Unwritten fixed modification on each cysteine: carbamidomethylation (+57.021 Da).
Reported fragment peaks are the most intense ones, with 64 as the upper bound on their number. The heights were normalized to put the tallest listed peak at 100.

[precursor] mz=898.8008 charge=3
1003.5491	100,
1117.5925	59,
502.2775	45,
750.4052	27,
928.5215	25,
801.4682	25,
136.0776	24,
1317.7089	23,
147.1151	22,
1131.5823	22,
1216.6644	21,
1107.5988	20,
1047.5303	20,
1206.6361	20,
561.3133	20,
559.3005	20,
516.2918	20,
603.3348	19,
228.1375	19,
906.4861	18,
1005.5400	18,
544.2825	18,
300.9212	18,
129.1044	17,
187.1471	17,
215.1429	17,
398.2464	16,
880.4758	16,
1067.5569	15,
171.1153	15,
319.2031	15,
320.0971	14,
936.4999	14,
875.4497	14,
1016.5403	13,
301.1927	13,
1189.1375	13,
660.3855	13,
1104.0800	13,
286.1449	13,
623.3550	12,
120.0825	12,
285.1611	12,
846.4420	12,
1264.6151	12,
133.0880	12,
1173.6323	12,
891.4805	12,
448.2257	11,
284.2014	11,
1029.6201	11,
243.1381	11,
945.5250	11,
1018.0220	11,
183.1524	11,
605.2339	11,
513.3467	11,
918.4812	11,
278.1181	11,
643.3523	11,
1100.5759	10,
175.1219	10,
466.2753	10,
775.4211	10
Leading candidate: LGLNYVDAVM[+15.9949]GDLTVNPGVFHFTAK
Confidence: 0.99
Alternatives: none
Modified residues: oxidation on M10
Monoisotopic mass: 2693.3523 Da
Intensity explained: 66%
Backbone bonds with an ion: 18 of 24
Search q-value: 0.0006
Protein: Dipeptidase PepV (CKN69_13110, A0A2R8A2F6)
Measured neutral mass: 2693.381 Da
Explained peaks:
1003.5491	100 y9,
1117.5925	59 y10,
502.2775	45 y9^2,
750.4052	27 y6,
928.5215	25 ?,
801.4682	25 ?,
136.0776	24 imm(Y),
1317.7089	23 y12,
147.1151	22 y1,
1131.5823	22 ?,
1216.6644	21 y11,
1107.5988	20 ?,
1047.5303	20 ?,
1206.6361	20 ?,
561.3133	20 b5,
559.3005	20 y10^2,
516.2918	20 ?,
603.3348	19 y5,
228.1375	19 internal LN,
906.4861	18 y8,
1005.5400	18 ?,
544.2825	18 b5-NH3,
300.9212	18 ?,
129.1044	17 y1-H2O,
187.1471	17 internal LT-CO,
215.1429	17 internal LT,
398.2464	16 b4,
880.4758	16 ?,
1067.5569	15 y20^2,
171.1153	15 b2,
319.2031	15 y3,
320.0971	14 internal M[+15.9949]GD,
936.4999	14 ?,
875.4497	14 y16^2,
1016.5403	13 ?,
301.1927	13 y3-H2O,
1189.1375	13 ?,
660.3855	13 b6,
1104.0800	13 ?,
286.1449	13 internal VDA,
623.3550	12 ?,
120.0825	12 imm(F),
285.1611	12 internal GLN,
846.4420	12 b8,
1264.6151	12 b12,
133.0880	12 ?,
1173.6323	12 ?,
891.4805	12 ?,
448.2257	11 internal GLNY,
284.2014	11 b3,
1029.6201	11 ?,
243.1381	11 ?,
945.5250	11 b9,
1018.0220	11 y19^2,
183.1524	11 ?,
605.2339	11 ?,
513.3467	11 ?,
918.4812	11 ?,
278.1181	11 internal NY,
643.3523	11 b6-NH3,
1100.5759	10 y10-NH3,
175.1219	10 ?,
466.2753	10 y4,
775.4211	10 ?

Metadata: Sample details: material: bacterial cells; medium: meat simulation medium; time: exponential growth phase. Protease: trypsin. Recorded with HCD fragmentation (instrument: Q Exactive HF-X).